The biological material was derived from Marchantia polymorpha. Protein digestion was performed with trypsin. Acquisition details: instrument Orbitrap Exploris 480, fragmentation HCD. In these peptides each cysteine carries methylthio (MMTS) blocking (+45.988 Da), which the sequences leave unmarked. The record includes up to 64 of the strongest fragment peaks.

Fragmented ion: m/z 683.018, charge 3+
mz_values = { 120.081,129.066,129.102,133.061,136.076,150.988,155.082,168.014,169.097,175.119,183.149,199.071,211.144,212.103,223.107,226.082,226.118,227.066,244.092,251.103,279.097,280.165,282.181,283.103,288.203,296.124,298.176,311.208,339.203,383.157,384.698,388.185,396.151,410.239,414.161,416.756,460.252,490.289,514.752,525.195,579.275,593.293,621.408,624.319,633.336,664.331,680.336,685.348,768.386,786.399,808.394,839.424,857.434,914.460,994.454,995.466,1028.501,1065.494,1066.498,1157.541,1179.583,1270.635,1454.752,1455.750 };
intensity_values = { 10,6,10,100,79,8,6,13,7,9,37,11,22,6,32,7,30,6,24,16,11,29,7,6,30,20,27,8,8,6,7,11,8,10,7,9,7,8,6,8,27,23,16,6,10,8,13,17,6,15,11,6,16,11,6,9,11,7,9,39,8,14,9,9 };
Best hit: KADEQLTAGNEILAPISYN (confidence 99%)
Modified residues: none
Monoisotopic mass: 2046.0269 Da
Explained intensity: 67%
Bonds covered: 12 of 18
Protein's organism: Marchantia polymorpha
Observed mass: 2046.032 Da
Marked peaks: internal AG at 129.066; y1 at 133.061; Y immonium at 136.076; internal AP at 169.097; internal PI-CO at 183.149; internal PI at 211.144; internal SY-CO at 223.107; internal NE-H2O at 226.082; internal NE at 244.092; internal SY at 251.103; y2-NH3 at 279.097; internal PIS-H2O at 280.165; internal LAP at 282.181; y2 at 296.124; internal PIS at 298.176; y3 at 383.157; b7-H2O++ at 384.698; b10++ at 514.752; b11++ at 579.275; y5 at 593.293; y6 at 664.331; b6 at 685.348; b7-H2O at 768.386; b7 at 786.399; b8-H2O at 839.424; b8 at 857.434; b9 at 914.460; b10 at 1028.501; b11 at 1157.541; b12 at 1270.635; b14 at 1454.752; b14 iso1 at 1455.750